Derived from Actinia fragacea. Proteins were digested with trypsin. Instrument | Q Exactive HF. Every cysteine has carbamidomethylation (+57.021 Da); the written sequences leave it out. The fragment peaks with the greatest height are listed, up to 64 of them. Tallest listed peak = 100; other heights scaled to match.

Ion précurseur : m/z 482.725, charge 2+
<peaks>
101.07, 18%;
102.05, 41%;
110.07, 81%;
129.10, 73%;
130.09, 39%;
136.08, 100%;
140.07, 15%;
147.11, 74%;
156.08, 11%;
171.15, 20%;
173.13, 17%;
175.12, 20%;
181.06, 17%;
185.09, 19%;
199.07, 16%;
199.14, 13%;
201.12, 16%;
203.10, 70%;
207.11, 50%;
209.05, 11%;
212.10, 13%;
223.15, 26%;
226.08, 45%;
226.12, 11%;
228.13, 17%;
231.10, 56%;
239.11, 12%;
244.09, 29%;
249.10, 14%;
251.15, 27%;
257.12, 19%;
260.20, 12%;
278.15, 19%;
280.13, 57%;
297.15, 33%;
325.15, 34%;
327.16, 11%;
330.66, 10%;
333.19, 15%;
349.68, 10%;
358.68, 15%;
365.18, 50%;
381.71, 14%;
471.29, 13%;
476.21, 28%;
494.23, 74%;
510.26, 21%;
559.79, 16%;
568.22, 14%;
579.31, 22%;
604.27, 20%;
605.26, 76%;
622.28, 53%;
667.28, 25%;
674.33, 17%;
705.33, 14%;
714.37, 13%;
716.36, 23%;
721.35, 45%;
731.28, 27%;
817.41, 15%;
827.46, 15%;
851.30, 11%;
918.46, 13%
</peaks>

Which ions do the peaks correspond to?
| m/z | ion |
|---|---|
| 101.07 | immonium Q |
| 102.05 | a1 |
| 129.10 | y1-H2O |
| 130.09 | y1-NH3 |
| 147.11 | y1 |
| 226.08 | b2-H2O |
| 244.09 | b2 |
| 278.15 | y2 |
| 325.15 | b3-H2O |
| 365.18 | y3 |
| 476.21 | y4-H2O |
| 494.23 | y4 |
| 604.27 | y5-H2O |
| 605.26 | y5-NH3 |
| 622.28 | y5 |
| 721.35 | y6 |

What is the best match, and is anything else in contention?
ENVQESMK
Reliability: near certain

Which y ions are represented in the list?
y1, y2, y3, y4, y5 and y6.